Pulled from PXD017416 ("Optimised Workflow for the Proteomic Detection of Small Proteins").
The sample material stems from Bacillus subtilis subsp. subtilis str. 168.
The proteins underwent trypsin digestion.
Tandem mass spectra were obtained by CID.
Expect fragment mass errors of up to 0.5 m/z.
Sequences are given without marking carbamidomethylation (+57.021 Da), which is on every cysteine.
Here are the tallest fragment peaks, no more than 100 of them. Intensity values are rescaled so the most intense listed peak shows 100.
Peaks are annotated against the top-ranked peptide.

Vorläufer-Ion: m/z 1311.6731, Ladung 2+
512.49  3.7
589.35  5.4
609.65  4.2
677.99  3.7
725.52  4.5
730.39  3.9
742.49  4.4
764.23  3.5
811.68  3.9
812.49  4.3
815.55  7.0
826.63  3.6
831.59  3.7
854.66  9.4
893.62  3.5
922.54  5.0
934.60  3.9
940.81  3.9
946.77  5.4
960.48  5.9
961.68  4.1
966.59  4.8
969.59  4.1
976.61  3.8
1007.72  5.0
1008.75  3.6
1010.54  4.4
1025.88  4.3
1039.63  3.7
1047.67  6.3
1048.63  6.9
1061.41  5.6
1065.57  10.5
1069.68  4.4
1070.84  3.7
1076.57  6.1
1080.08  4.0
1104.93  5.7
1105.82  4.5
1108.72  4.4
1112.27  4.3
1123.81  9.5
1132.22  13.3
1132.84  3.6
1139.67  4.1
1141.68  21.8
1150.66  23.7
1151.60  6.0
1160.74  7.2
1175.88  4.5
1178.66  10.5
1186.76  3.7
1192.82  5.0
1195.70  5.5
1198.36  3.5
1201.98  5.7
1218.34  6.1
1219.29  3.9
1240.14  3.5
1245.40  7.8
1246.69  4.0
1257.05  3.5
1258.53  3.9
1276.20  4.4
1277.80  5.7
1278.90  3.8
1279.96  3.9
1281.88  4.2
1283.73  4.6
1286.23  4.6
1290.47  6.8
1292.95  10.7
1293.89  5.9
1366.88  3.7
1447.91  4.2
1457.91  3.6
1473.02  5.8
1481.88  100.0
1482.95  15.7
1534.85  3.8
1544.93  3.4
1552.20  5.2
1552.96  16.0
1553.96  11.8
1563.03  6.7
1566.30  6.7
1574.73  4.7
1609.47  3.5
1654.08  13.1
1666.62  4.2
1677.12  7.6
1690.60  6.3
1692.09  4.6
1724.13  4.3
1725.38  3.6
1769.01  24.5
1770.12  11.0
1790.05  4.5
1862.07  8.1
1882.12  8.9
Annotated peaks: 946.77 is y9, 1150.66 is y11 +GF, 1481.88 is y14 +PAY, 1552.96 is y15 +A, 1654.08 is y16 +T, 1769.01 is y17 +D, 1882.12 is y18 +I, 854.66 is b8, 969.59 is b9 +D, 1141.68 is b11 +TA, 1473.02 is b14 +PAY, 1677.12 is b16 +GF, 1862.07 is b18 +GQ, 1366.88 is y13-H2O, 1534.85 is y15-H2O, 1123.81 is b11-H2O, 1292.95 is b13-NH3, 826.63 is a8, 1281.88 is a13, 1151.60 is y11 M+1, 1293.89 is b13-NH3 M+1, 1482.95 is y14 M+1, 1553.96 is y15 M+1, 1770.12 is y17 M+1
Top candidate: LDQGITLIDTAPAYGFGQSEEIVGK, probability 90%
Elemental formula: C117H184N28O40
Precursor error: +3.5 ppm
Intensity explained: 47%
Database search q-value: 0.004
Protein: Aldo-keto reductase YhdN (yhdN, P80874)
Protein's organism: Bacillus subtilis
Precursor neutral mass: 2621.332 Da
Peptide ends: one end was not made by the enzyme
Order not shown by the fragments: L1-L7, P12-Y14, G15-F16, G17-Q18, S19-K25